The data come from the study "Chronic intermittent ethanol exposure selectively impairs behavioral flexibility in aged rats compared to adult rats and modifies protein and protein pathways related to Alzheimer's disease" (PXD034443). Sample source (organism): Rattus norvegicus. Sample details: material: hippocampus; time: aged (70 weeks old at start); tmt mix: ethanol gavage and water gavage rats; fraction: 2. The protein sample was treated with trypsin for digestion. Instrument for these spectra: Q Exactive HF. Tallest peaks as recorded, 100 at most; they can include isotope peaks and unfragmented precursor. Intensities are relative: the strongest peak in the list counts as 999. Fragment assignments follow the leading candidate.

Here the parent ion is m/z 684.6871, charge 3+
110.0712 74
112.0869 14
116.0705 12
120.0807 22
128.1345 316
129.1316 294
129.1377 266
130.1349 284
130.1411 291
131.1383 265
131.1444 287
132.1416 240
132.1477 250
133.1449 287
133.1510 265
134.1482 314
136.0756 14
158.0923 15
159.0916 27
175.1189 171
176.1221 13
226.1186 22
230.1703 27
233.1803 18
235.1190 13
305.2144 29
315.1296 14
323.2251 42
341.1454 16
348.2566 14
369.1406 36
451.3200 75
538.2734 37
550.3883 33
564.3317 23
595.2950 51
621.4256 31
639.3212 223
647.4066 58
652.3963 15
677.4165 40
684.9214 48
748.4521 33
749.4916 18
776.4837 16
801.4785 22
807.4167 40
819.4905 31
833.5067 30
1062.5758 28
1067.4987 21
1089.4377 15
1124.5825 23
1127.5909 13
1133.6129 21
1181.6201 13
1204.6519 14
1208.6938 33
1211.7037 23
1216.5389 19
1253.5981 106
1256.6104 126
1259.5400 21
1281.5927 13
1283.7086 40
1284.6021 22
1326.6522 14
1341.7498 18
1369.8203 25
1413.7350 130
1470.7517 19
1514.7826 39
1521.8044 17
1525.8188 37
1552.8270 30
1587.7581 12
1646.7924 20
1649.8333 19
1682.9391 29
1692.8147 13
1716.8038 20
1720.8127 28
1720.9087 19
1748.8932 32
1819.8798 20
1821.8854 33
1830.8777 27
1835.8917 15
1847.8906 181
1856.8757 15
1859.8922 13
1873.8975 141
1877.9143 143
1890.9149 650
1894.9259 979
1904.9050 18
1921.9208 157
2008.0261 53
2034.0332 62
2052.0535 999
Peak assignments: y1 +R 175.12, y4 +PHE 538.27, y5 +T 639.32, y15 1646.79, b3 +(tmtpro)-TTG 564.33, b4 +L 677.42, b5 +V 776.48, b6 +G 833.51, b11 1413.74, b12 +T 1514.78, b14 +PH 1748.89, y1-NH3 158.09, y9-NH3 1089.44, y11-NH3 1259.54, a14 1720.91, parent 2052.05, Imm-H 110.07, Imm-R-NH3 112.09, cleaved tag 305.21, reporter ion 128.13, reporter ion 129.13, reporter ion 129.14, reporter ion 130.13, reporter ion 130.14, reporter ion 131.14, reporter ion 131.14, reporter ion 132.14, reporter ion 132.15, reporter ion 133.14, reporter ion 133.15, reporter ion 134.15, y1 isotope 176.12
Candidates, best first:
- (tmtpro)-TTGLVGLAVC(cam)DTPHER plus a sodium ion in place of a proton (+21.982 Da), site not determined, 90%
Protein match: NADH dehydrogenase [ubiquinone] 1 alpha subcomplex subunit 5 (Ndufa5, Q63362) | Organism: Rattus norvegicus